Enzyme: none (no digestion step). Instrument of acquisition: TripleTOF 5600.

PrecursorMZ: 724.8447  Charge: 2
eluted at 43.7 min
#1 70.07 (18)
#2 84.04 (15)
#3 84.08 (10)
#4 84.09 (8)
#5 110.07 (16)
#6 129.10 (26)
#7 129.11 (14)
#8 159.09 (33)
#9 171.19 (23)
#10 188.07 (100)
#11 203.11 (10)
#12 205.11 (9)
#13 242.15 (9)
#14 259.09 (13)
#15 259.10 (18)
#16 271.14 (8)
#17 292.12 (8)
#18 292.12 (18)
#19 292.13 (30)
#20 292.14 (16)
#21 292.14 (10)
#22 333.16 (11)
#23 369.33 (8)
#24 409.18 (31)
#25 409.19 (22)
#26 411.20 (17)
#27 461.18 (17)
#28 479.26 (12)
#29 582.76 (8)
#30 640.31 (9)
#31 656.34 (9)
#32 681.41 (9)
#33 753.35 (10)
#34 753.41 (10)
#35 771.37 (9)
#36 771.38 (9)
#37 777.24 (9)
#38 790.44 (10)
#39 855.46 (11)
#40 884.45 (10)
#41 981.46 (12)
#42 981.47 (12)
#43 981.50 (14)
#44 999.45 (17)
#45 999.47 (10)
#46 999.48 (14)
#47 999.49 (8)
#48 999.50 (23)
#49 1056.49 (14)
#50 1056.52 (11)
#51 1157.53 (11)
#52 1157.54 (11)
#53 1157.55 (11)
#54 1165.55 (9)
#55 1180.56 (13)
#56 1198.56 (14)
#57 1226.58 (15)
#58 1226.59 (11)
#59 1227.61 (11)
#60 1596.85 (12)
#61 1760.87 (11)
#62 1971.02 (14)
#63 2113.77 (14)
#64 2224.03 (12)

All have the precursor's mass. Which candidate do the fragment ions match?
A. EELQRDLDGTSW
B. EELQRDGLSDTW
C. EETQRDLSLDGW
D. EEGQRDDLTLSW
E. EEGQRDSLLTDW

It's A: EELQRDLDGTSW.

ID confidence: 0.99
Peak assignments: immonium E-H2O = 84.04, immonium W = 159.09, b2 = 259.09, y2 = 292.13, b5 = 656.34, b6-H2O = 753.35, b6 = 771.37, b7 = 884.45, b8-H2O = 981.46, b8 = 999.47, b9 = 1056.49, b10 = 1157.54, b11-H2O = 1226.58